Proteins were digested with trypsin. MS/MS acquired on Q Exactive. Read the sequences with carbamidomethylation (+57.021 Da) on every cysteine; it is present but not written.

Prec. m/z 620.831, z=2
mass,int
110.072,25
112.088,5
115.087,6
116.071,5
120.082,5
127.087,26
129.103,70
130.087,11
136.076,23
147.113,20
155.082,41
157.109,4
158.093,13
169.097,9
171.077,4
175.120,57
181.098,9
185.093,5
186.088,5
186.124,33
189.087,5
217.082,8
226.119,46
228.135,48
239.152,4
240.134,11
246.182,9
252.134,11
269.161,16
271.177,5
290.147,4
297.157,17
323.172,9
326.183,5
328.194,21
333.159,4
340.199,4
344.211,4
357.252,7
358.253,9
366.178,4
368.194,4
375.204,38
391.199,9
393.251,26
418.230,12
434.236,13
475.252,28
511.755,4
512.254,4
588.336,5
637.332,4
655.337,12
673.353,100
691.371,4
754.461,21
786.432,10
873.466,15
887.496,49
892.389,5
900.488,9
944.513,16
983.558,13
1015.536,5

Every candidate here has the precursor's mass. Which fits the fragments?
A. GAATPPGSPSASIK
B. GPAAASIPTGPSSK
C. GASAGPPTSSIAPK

B

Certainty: 0.99
Ions assigned: [(147.113, "y1"), (418.230, "y4"), (475.252, "y5"), (673.353, "y7"), (786.432, "y8"), (873.466, "y9"), (944.513, "y10"), (1015.536, "y11"), (155.082, "b2"), (226.119, "b3"), (297.157, "b4"), (368.194, "b5"), (129.103, "y1-H2O"), (130.087, "y1-NH3"), (655.337, "y7-H2O"), (127.087, "a2"), (269.161, "a4"), (340.199, "a5"), (240.134, "internal-PAA")]